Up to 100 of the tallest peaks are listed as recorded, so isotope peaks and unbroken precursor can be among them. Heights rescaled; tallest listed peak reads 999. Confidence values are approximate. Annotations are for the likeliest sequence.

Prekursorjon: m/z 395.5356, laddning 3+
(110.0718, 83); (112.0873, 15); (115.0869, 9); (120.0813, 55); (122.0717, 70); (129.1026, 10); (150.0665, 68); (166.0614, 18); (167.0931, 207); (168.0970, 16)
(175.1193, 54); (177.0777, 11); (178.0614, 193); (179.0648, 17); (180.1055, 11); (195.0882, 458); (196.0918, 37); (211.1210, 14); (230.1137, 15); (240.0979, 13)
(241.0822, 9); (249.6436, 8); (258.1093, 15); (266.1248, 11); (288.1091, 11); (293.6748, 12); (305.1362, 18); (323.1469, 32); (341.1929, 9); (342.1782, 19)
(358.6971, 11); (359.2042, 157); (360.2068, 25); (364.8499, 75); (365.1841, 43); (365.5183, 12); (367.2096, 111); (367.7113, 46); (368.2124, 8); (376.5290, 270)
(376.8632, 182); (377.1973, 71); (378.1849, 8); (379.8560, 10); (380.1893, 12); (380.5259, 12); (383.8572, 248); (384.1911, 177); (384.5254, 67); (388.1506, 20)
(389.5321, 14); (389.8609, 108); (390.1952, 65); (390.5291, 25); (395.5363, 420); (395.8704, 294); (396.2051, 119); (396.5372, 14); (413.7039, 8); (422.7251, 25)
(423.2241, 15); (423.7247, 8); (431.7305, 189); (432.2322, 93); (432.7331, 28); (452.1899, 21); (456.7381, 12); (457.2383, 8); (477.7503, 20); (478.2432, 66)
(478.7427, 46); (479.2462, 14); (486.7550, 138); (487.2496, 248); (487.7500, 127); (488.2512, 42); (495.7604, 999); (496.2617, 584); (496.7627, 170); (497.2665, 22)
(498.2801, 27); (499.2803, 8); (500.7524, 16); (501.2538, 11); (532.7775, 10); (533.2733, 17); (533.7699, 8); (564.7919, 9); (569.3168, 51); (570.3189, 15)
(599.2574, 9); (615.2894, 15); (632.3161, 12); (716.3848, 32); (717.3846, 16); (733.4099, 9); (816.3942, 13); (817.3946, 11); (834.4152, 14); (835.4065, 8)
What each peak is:
- y1 +R, 175.1193
- y3 +PS, 359.2042
- y3(2+), 180.1055
- y5(2+) +AR, 293.6748
- y6 +F, 733.4099
- y6(2+), 367.2096
- y7(2+) +E, 431.7305
- y8(2+) +Q, 495.7604
- y9(3+) +H, 376.5290
- b2 +GH, 195.0882
- b3 +Q, 323.1469
- b4 +E, 452.1899
- b5 +F, 599.2574
- b7(2+) +AR, 413.7039
- y3-18, 341.1929
- y3-17, 342.1782
- y4-17, 498.2801
- y4-17(2+), 249.6436
- y5-17, 569.3168
- y6-17, 716.3848
- y6-17(2+), 358.6971
- y7-18(2+), 422.7251
- y8-18(2+), 486.7550
- y8-17(2+), 487.2496
- b2-18, 177.0777
- b3-18, 305.1362
- a2, 167.0931
- precursor-18(3+), 389.5321
- precursor-17(3+), 389.8609
- precursor(3+), 395.5363
- int. QE-28, 230.1137
- int. QE-18, 240.0979
- int. QE, 258.1093
- int. HQ, 266.1248
- imm. H, 110.0718
- imm. R-17, 112.0873
- imm. F, 120.0813
- a2 isotope, 168.0970
- b2 isotope, 196.0918
- y3 isotope, 360.2068
- y6(2+) isotope, 367.7113
- y6(2+) 2nd isotope, 368.2124
- y9(3+) isotope, 376.8632
- y9(3+) 2nd isotope, 377.1973
- precursor-17(3+) isotope, 390.1952
- precursor-17(3+) 2nd isotope, 390.5291
- precursor(3+) isotope, 395.8704
- precursor(3+) 2nd isotope, 396.2051
- precursor(3+) 3rd isotope, 396.5372
- y7-18(2+) isotope, 423.2241
- y7-18(2+) 2nd isotope, 423.7247
- y7(2+) isotope, 432.2322
- y7(2+) 2nd isotope, 432.7331
- y8-17(2+) isotope, 487.7500
- y8-17(2+) 2nd isotope, 488.2512
- y8(2+) isotope, 496.2617
- y8(2+) 2nd isotope, 496.7627
- y8(2+) 3rd isotope, 497.2665
- y4-17 isotope, 499.2803
- y5-17 isotope, 570.3189
- y6-17 isotope, 717.3846
Match: GHQEFARPSR, very strong
Mods: none
Molecular formula: C50H77N19O15
Error: +0.3 ppm
Intensity explained: 81%
Cleavages seen: 7 of 9
Stretches of unproven order: A6-R7, P8-S9

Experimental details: This one is from Homo sapiens. The spectra were recorded with HCD fragmentation.